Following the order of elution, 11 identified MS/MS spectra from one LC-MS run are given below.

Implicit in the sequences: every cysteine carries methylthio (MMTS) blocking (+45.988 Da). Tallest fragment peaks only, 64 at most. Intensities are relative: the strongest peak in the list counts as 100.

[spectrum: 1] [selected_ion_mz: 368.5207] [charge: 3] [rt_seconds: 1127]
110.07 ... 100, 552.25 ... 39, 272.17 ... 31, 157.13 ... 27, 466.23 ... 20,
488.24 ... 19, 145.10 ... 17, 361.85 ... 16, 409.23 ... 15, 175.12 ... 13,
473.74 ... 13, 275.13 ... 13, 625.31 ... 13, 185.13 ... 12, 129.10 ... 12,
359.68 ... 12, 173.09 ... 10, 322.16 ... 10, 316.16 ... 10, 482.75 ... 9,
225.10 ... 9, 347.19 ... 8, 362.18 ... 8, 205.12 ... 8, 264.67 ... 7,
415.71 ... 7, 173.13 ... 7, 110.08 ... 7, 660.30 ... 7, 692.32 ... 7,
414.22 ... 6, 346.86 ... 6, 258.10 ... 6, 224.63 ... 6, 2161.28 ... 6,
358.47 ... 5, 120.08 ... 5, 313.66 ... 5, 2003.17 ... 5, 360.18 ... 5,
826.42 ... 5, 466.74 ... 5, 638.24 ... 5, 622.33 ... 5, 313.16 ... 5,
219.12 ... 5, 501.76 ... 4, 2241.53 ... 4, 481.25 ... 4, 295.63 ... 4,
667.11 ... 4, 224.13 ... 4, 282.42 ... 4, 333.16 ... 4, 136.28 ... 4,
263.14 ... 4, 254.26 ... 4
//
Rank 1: TATAVAHCKR [0.98]
Stretches of unproven order: A4-V5, A6-K9
Marked peaks: 110.07 is Imm-H, 145.10 is a(2), 173.09 is b(2), 175.12 is y(1), 415.71 is y(7) 2+, 466.23 is y(8) 2+, 501.76 is y(9) 2+, 660.30 is y(5)

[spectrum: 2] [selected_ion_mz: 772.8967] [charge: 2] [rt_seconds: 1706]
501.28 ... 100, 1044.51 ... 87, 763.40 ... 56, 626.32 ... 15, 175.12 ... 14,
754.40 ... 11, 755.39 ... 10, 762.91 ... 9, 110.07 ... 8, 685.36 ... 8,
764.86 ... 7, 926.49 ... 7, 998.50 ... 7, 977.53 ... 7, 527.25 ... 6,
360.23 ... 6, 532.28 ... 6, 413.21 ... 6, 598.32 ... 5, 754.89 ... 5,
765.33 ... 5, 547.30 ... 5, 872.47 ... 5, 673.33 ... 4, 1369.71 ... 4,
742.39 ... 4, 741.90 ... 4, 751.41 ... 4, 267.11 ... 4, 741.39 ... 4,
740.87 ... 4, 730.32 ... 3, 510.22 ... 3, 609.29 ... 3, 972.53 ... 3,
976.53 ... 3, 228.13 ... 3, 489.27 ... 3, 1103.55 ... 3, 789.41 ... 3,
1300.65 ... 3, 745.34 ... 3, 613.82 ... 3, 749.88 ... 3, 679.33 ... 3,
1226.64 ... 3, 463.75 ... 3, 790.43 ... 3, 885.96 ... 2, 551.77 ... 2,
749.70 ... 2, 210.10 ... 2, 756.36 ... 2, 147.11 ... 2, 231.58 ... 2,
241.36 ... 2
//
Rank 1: VQYRPVEGDPQTR [0.90]
Stretches of unproven order: V1-Q2, Y3-R4, P5-E7, G8-D9, P10-T12
Marked peaks: 175.12 is y(1), 228.13 is b(2), 501.28 is y(4), 547.30 is b(4), 626.32 is b(11)-H2O 2+, 673.33 is y(6), 872.47 is b(7), 998.50 is y(9), 1044.51 is b(9), 1300.65 is y(11)-NH3

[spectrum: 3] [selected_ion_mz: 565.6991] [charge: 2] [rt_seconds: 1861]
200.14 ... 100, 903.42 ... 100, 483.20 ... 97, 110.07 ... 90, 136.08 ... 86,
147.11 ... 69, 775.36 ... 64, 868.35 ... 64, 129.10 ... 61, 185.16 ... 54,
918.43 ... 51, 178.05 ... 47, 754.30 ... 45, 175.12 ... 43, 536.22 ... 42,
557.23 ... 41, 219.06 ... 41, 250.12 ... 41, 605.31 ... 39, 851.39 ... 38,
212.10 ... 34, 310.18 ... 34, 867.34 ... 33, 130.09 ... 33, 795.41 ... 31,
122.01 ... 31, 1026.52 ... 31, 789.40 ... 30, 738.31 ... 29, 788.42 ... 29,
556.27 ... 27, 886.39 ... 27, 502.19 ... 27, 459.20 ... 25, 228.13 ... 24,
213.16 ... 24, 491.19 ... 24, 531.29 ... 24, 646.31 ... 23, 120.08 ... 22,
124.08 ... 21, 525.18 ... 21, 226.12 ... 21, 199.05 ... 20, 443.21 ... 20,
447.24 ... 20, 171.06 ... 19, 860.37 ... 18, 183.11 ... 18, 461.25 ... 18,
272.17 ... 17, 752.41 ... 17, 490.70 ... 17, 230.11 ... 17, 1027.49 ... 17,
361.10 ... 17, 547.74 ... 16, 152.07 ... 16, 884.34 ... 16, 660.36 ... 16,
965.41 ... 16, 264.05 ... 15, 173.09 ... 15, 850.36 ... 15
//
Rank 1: NCECQTQGR [0.90]
Stretches of unproven order: N1-C2, C4-Q5, T6-G8
Marked peaks: 175.12 is y(1), 264.05 is b(2), 461.25 is y(4), 738.31 is y(6), 867.34 is y(7)

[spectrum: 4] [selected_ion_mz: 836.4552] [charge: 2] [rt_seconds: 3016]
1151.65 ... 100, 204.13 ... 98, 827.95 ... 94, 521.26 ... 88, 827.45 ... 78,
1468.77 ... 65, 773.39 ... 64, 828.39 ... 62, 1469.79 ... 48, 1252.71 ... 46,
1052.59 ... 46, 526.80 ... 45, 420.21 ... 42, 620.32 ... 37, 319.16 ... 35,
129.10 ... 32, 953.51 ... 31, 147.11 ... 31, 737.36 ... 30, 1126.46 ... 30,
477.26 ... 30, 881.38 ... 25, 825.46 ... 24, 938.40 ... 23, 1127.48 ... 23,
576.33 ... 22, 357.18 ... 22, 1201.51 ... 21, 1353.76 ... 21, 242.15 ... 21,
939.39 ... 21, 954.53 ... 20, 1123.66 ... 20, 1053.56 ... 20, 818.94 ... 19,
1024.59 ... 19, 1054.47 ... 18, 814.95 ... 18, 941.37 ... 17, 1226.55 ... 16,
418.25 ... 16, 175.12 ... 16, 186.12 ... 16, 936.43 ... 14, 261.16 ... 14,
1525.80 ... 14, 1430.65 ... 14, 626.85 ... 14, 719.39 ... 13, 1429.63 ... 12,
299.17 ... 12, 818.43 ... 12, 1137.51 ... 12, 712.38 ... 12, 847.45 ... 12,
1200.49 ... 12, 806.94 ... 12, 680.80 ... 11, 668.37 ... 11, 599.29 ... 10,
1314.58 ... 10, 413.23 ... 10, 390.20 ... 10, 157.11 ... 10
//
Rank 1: RPNSGSLIQVVTTDGK [0.99]
Stretches of unproven order: R1-S6
Marked peaks: 129.10 is y(1)-H2O, 147.11 is y(1), 186.12 is y(2)-H2O, 204.13 is y(2), 242.15 is int. IQ, 319.16 is y(3), 413.23 is b(8) 2+, 420.21 is y(4), 477.26 is b(9) 2+, 521.26 is y(5), 526.80 is b(10) 2+, 576.33 is b(11) 2+, 599.29 is b(6), 620.32 is y(6), 626.85 is b(12) 2+, 668.37 is b(13)-H2O 2+, 712.38 is b(7), 719.39 is y(7), 825.46 is b(8), 827.45 is precursor-H2O 2+, 827.95 is precursor-NH3 2+, 847.45 is y(8), 953.51 is b(9), 1024.59 is a(10), 1052.59 is b(10), 1123.66 is a(11), 1151.65 is b(11), 1252.71 is b(12), 1353.76 is b(13), 1468.77 is b(14), 1525.80 is b(15)

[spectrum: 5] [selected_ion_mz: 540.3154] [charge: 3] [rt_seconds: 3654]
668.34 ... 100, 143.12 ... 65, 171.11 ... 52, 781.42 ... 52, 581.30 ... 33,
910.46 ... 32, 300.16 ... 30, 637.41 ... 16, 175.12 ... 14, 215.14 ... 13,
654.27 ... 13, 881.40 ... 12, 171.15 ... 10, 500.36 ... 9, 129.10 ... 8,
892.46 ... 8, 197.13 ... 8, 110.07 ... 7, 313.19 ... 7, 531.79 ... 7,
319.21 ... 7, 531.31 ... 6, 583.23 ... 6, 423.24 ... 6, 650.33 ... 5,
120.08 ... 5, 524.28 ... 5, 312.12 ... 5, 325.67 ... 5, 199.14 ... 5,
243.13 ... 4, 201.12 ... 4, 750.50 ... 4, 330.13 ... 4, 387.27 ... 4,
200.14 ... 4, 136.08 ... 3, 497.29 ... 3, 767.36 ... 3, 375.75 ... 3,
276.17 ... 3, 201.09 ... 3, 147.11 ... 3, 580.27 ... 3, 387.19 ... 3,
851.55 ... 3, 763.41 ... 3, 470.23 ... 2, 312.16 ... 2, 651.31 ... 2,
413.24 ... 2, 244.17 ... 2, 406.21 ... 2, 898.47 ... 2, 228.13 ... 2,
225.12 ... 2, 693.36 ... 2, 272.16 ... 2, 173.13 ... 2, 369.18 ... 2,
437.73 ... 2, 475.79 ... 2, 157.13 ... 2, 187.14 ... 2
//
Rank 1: ESTLHLSTLHLVLR [0.90]
Stretches of unproven order: E1-S7, V12-L13
Marked peaks: 110.07 is Imm-H, 175.12 is y(1), 319.21 is y(5) 2+, 375.75 is y(6) 2+, 387.27 is y(3), 500.36 is y(4), 637.41 is y(5), 750.50 is y(6), 851.55 is y(7)
Probably mixed in: GLEISGTFTR (2+, m/z 540.79): 171.11 is b(2), 276.17 is y(2), 300.16 is b(3), 413.24 is b(4), 423.24 is y(3), 524.28 is y(4), 581.30 is y(5), 668.34 is y(6), 781.42 is y(7), 910.46 is y(8)

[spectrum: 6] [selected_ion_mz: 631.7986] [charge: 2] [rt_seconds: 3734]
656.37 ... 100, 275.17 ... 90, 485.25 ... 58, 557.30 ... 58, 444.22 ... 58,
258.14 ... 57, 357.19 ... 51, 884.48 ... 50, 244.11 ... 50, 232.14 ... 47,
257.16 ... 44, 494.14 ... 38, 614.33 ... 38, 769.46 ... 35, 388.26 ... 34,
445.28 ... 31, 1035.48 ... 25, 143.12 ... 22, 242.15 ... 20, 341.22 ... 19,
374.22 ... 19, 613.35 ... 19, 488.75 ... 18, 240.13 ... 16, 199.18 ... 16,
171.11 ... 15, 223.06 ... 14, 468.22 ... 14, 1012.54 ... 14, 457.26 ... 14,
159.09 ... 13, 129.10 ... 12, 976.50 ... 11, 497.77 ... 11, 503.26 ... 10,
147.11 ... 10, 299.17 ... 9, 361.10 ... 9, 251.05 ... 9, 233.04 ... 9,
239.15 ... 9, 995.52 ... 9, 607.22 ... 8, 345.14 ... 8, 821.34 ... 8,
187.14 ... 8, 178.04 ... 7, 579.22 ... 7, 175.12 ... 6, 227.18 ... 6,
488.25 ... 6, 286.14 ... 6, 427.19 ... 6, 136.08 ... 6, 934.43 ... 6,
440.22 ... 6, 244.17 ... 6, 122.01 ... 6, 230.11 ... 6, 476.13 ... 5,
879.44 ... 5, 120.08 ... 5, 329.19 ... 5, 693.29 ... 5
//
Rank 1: CTQDIVLPDGR [0.99]
Stretches of unproven order: C1-T2, P8-D9
Marked peaks: 122.01 is a(1), 175.12 is y(1), 223.06 is a(2), 232.14 is y(2), 233.04 is b(2)-H2O, 251.05 is b(2), 345.14 is int. TQD, 361.10 is b(3)-H2O, 427.19 is y(4)-NH3, 444.22 is y(4), 476.13 is b(4)-H2O, 494.14 is b(4), 497.77 is y(9)-H2O 2+, 557.30 is y(5), 579.22 is a(5), 607.22 is b(5), 656.37 is y(6), 769.46 is y(7), 884.48 is y(8), 995.52 is y(9)-NH3, 1012.54 is y(9)

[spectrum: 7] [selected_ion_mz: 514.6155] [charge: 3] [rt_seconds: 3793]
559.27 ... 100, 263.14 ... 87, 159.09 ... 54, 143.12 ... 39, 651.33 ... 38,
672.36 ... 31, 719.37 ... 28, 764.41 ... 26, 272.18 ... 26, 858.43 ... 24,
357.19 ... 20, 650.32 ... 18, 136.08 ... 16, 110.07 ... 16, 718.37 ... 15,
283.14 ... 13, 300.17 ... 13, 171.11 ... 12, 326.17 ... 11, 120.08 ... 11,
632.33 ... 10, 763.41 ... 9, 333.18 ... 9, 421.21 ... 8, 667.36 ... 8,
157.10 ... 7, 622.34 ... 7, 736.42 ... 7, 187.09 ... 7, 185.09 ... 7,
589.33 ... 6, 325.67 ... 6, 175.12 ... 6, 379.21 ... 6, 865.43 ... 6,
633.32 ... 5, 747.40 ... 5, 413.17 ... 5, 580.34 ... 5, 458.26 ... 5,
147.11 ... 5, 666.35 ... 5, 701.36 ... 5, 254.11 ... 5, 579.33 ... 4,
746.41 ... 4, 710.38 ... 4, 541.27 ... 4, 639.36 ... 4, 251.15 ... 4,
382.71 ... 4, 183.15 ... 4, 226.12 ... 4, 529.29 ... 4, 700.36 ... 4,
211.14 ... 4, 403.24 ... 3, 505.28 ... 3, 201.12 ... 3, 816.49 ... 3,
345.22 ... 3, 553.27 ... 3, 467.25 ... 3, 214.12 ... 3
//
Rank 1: VNSLAPGAISGTEGLR [0.90]
Stretches of unproven order: V1-N2, S3-A5, P6-A8, G11-E13, G14-L15
Marked peaks: 175.12 is y(1), 214.12 is b(2), 283.14 is b(3)-H2O, 345.22 is y(3), 529.29 is y(11) 2+, 632.33 is y(6), 701.36 is y(7)-H2O, 710.38 is b(8), 719.37 is y(7)

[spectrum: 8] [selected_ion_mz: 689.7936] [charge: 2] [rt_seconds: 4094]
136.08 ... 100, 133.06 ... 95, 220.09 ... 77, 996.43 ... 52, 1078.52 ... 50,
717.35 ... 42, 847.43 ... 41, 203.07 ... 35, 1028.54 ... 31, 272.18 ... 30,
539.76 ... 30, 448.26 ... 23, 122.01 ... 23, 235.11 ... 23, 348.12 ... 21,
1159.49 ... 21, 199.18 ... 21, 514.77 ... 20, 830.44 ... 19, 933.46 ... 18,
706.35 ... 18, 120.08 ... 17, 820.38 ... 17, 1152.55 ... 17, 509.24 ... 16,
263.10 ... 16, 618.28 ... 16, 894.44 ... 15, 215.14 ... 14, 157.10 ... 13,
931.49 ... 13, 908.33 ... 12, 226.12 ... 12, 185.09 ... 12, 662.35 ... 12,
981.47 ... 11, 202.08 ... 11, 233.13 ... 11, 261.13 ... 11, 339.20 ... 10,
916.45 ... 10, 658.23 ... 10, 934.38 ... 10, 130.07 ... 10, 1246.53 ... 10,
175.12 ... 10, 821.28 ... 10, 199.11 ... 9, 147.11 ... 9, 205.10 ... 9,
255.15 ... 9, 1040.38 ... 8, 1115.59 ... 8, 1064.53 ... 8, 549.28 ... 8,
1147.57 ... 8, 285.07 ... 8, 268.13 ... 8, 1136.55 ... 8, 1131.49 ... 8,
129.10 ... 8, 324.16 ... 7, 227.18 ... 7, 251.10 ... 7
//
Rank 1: LPQPPEGQCYSN [0.99]
Stretches of unproven order: L1-Q3, P4-E6, G7-Q8
Marked peaks: 133.06 is y(1), 136.08 is Imm-Y, 202.08 is y(2)-H2O, 203.07 is y(2)-NH3, 220.09 is y(2), 324.16 is int. PPE, 339.20 is b(3), 509.24 is int. PPEGQ, 658.23 is int. PPEGQC, 662.35 is b(6), 847.43 is b(8), 996.43 is b(9), 1040.38 is y(9), 1131.49 is a(10), 1159.49 is b(10), 1246.53 is b(11)
Probably mixed in: DFSPTIVEDQAR (2+, m/z 689.34): 175.12 is y(1), 263.10 is b(2), 618.28 is y(5), 717.35 is y(6), 830.44 is y(7), 931.49 is y(8), 1028.54 is y(9)

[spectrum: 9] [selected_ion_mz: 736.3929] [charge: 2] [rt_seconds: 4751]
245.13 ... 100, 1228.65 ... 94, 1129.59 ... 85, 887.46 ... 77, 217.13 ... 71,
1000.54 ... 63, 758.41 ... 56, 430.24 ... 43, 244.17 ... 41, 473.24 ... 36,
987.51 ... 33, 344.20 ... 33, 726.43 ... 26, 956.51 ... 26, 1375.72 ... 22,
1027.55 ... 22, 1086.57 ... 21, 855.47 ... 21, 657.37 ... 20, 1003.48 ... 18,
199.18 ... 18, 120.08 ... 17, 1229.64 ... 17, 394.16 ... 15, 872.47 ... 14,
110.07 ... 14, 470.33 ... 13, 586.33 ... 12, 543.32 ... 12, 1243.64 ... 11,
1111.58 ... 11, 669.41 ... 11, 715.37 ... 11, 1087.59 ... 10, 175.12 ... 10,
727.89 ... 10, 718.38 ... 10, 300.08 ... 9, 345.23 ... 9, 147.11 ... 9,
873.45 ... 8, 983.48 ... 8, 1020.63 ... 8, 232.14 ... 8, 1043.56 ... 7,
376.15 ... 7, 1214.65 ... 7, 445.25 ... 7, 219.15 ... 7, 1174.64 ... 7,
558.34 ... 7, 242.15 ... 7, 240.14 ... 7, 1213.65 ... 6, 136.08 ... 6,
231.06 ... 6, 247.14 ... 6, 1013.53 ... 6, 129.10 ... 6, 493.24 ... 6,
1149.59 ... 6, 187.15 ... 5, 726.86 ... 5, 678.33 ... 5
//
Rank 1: GSIQVDGEELVIGR [0.90]
Stretches of unproven order: G1-I3, G7-V11
Marked peaks: 175.12 is y(1), 232.14 is y(2), 240.14 is b(3)-H2O, 345.23 is y(3), 669.41 is y(6)-NH3, 727.89 is precursor-NH3 2+, 855.47 is y(8)-NH3, 872.47 is y(8), 987.51 is y(9), 1086.57 is y(10), 1214.65 is y(11)
Probably mixed in: PFVELETNLPASR (2+, m/z 736.89): 245.13 is b(2), 344.20 is b(3), 430.24 is y(4), 473.24 is b(4), 543.32 is y(5), 586.33 is b(5), 657.37 is y(6), 715.37 is b(6), 758.41 is y(7), 887.46 is y(8), 1000.54 is y(9), 1129.59 is y(10), 1228.65 is y(11), 1375.72 is y(12)

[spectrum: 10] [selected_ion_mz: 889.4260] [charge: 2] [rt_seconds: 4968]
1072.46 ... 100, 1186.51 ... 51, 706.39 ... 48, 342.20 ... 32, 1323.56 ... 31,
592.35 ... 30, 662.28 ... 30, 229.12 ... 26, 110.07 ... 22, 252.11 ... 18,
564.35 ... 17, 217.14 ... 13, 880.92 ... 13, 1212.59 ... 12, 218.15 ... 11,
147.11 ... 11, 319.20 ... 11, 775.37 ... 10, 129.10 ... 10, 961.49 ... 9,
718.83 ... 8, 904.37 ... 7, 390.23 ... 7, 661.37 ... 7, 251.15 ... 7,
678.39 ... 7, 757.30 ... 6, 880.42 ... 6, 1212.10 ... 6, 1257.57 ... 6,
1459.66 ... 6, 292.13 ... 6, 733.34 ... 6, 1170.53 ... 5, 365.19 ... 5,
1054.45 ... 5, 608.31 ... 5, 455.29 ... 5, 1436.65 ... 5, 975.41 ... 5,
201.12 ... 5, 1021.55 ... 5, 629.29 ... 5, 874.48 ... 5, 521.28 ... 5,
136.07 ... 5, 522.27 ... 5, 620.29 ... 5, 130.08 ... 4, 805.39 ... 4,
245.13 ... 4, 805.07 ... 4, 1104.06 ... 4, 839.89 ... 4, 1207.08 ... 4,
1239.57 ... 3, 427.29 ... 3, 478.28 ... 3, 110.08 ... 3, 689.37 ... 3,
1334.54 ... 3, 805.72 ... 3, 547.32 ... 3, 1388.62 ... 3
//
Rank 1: VELLHNPAFCSMATAK [0.99]
Stretches of unproven order: T14-K16
Marked peaks: 110.07 is Imm-H, 229.12 is b(2), 251.15 is int. LH, 252.11 is int. HN, 319.20 is y(3), 342.20 is b(3), 365.19 is int. LHN, 390.23 is y(4), 427.29 is a(4), 455.29 is b(4), 478.28 is int. LLHN, 521.28 is y(5), 564.35 is a(5), 592.35 is b(5), 608.31 is y(6), 620.29 is b(11)-H2O 2+, 629.29 is b(11) 2+, 662.28 is y(12) 2+, 678.39 is a(6), 689.37 is b(6)-NH3, 706.39 is b(6), 718.83 is y(13) 2+, 757.30 is y(7), 775.37 is y(14) 2+, 839.89 is y(15) 2+, 874.48 is b(8), 880.42 is precursor-H2O 2+, 880.92 is precursor-NH3 2+, 904.37 is y(8), 975.41 is y(9), 1021.55 is b(9), 1054.45 is y(10)-H2O, 1072.46 is y(10), 1170.53 is b(10), 1186.51 is y(11), 1239.57 is b(11)-H2O, 1257.57 is b(11), 1323.56 is y(12), 1388.62 is b(12), 1436.65 is y(13), 1459.66 is b(13)

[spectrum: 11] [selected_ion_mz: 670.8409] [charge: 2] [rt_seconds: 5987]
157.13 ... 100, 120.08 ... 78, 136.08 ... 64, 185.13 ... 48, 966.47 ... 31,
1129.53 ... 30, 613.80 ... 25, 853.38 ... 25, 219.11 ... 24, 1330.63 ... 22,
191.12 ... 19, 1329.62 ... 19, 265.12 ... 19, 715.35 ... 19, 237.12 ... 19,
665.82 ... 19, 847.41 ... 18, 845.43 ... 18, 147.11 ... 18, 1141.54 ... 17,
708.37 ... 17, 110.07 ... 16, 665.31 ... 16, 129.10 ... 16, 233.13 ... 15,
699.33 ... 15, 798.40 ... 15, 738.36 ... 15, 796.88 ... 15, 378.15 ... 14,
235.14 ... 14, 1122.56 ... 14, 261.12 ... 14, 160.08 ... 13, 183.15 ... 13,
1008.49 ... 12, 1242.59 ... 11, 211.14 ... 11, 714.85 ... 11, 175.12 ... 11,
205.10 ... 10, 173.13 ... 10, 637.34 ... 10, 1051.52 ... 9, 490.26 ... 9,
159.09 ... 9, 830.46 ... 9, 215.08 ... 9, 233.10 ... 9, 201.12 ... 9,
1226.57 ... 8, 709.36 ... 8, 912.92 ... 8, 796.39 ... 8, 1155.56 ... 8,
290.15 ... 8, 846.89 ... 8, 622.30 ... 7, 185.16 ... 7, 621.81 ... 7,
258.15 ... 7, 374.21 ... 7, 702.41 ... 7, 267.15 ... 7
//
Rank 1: LPYLDWDYVR as its M+1 isotope [0.90]
Stretches of unproven order: W6-V9
Marked peaks: 136.08 is Imm-Y, 159.09 is Imm-W, 175.12 is y(1), 183.15 is a(2), 211.14 is b(2), 374.21 is b(3), 613.80 is y(9) 2+, 738.36 is y(5), 853.38 is y(6), 966.47 is y(7), 1129.53 is y(8)

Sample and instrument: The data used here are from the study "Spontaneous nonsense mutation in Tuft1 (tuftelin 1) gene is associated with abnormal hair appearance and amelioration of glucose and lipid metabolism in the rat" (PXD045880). Material from Rattus norvegicus was analysed. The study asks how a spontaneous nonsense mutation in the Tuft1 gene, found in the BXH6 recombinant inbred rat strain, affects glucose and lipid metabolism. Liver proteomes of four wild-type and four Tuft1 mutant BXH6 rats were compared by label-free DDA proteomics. The sample: strain: BXH6 recombinant inbred; material: liver; genotype: Tuft1 nonsense mutant. Digestion: trypsin. Instrument used: Orbitrap Exploris 480. Fragmentation used: HCD.